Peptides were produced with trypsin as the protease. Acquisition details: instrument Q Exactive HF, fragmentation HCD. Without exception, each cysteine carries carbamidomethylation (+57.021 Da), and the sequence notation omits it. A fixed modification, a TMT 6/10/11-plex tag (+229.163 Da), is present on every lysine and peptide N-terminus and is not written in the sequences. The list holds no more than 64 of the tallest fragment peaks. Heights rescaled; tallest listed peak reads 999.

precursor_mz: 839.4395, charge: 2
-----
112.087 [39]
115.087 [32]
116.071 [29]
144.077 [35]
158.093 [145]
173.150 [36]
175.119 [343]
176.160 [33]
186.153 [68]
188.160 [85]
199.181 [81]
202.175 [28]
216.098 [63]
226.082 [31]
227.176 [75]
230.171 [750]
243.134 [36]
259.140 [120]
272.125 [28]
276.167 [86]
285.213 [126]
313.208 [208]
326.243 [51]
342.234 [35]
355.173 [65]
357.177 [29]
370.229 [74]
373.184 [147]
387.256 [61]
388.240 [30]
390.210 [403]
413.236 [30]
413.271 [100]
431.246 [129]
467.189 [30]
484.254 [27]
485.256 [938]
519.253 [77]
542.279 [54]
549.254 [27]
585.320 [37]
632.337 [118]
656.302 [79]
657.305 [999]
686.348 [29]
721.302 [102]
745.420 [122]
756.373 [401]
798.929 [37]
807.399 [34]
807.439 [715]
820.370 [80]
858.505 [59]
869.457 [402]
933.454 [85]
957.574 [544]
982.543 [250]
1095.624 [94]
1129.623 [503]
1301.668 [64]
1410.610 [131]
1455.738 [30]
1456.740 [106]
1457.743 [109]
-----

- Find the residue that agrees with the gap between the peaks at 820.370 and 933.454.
  Subtraction gives 113.084, which matches the residue mass of leucine or isoleucine (L/I) (113.084).

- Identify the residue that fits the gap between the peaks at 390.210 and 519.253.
  The interval measures 129.043 and matches glutamate (E), residue mass 129.043.

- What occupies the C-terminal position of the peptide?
  Arginine, written R.

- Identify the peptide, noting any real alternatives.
  M(ox)GDGDVLLLENTR
Match confidence: 0.99

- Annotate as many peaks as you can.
  175.119 y1 +R, 276.167 y2 +T, 390.210 y3 +N, 519.253 y4 +E, 632.337 y5 +L, 745.420 y6 +L, 858.505 y7 +L, 957.574 y8 +V, 1129.623 y10 +GD, 1301.668 y12 +GD, 549.254 b3 +M(ox)GD, 721.302 b5 +GD, 820.370 b6 +V, 933.454 b7 +L, 158.093 y1-NH3, 259.140 y2-NH3, 373.184 y3-NH3, 370.229 b2-CH4SO, 485.256 b3-CH4SO, 542.279 b4-CH4SO, 657.305 b5-CH4SO, 756.373 b6-CH4SO, 869.457 b7-CH4SO, 982.543 b8-CH4SO, 1095.624 b9-CH4SO, 807.439 p-CH4SO²⁺, 272.125 int. GDV, 326.243 int. VLL, 357.177 int. LEN, 112.087 immonium R-NH3, 230.171 tag ion

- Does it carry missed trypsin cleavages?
  None.